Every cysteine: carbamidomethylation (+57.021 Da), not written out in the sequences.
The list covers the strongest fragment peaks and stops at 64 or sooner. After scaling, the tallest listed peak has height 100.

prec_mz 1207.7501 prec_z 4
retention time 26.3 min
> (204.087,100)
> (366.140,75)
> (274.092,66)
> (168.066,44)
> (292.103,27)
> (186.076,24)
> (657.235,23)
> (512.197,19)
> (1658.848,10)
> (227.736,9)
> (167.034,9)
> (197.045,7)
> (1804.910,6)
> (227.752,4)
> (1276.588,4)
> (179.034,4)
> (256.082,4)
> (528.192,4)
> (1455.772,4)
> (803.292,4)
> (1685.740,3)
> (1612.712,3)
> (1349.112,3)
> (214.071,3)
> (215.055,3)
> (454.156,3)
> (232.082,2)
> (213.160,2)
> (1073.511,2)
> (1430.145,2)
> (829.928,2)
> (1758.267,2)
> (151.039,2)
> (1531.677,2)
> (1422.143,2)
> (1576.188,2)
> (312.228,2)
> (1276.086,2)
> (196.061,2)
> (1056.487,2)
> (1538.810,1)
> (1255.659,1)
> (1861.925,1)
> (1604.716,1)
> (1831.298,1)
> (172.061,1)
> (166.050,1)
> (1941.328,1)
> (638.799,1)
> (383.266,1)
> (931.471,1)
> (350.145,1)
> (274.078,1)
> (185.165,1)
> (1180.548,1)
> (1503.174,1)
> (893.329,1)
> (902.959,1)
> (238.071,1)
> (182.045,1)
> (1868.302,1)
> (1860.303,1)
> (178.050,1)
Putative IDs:
1) VLVAPPSEEAN(+3372.19)TTK, probability 0.90
Modified residues: an N-glycan of composition HexNAc6Hex7Fuc1NeuAc3 on N11
Chemical formula: C192H315N25O116
Calculated mass: 4826.9518 Da
Intensity explained: 80%
Neutral mass: 4826.971 Da
Ion assignments: 204.087 oxonium HexNAc, 366.140 oxonium HexHexNAc, 274.092 oxonium NeuAc-H2O, 168.066 oxonium HexNAc-2H2O, 292.103 oxonium NeuAc, 186.076 oxonium HexNAc-H2O, 657.235 oxonium HexHexNAcNeuAc, 512.197 oxonium HexHexNAcFuc, 1658.848 Y1, 1804.910 Y1+Fuc, 528.192 oxonium Hex2HexNAc, 1455.772 Y0, 213.160 b2, 1073.511 y10, 829.928 Y1++, 312.228 b3, 1056.487 y10-NH3, 1861.925 Y2, 383.266 b4, 931.471 Y2++, 185.165 a2, 902.959 Y1+Fuc++

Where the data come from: Protein digestion was performed with trypsin. Acquired with HCD fragmentation.